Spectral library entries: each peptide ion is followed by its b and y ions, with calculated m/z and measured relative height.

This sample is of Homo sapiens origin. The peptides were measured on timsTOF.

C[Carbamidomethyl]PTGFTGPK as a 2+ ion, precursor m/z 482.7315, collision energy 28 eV
244.166 33 y2
258.091 24 b2
301.187 13 y3
359.138 65 b3
402.235 39 y4
416.160 50 b4
549.303 14 y5
563.228 26 b5
606.325 100 y6
664.276 40 b6
707.372 92 y7
804.425 52 y8

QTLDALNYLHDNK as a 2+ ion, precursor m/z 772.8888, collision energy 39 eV
230.114 49 b2
261.156 75 y2
376.183 91 y3
458.225 74 b4
513.242 47 y4
529.262 64 b5
626.326 100 y5
756.389 100 b7
789.389 90 y6
903.432 65 y7
919.452 39 b8
1016.516 49 y8
1032.536 33 b9
1087.553 35 y9
1169.595 29 b10
1202.580 76 y10
1284.622 44 b11
1315.664 46 y11
1398.665 55 b12
1416.712 29 y12

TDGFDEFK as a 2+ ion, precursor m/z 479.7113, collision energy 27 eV
274.103 11 b3
294.181 10 y2
421.172 17 b4
423.224 11 y3
536.199 7 b5
538.251 30 y4
665.241 8 b6
685.319 12 y5
742.341 100 y6
857.368 20 y7

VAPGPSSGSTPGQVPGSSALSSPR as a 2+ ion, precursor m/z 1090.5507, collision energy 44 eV
446.236 48 y4
596.304 51 b7
630.357 92 y6
653.325 95 b8
740.357 79 b9
841.405 100 b10
958.495 100 y10
1057.564 89 y11
1222.606 51 b14
1339.696 74 y14
1440.744 32 y15

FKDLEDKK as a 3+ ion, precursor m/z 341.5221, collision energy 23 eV
275.208 47 y2
374.198 17 y6^2
390.235 34 y3
391.198 29 b3
438.245 100 y7^2
504.282 37 b4
519.277 77 y4
632.361 27 y5
747.388 62 y6

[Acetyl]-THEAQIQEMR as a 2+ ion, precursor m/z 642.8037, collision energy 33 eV
281.124 66 b2
410.167 61 b3
435.202 46 y3
481.204 49 b4
563.261 99 y4
609.263 46 b5
676.345 75 y5
722.347 58 b6
804.403 37 y6
850.405 100 b7
875.440 33 y7
979.448 41 b8
1004.483 28 y8

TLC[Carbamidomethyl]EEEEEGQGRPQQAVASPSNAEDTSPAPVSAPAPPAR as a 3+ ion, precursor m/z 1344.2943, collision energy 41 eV
440.262 99 y4
608.352 40 y6
766.421 67 y8
966.477 61 y20^2
1020.383 71 b8
1033.579 39 y11
1045.511 100 y22^2
1318.711 38 y14
1535.171 48 b29^2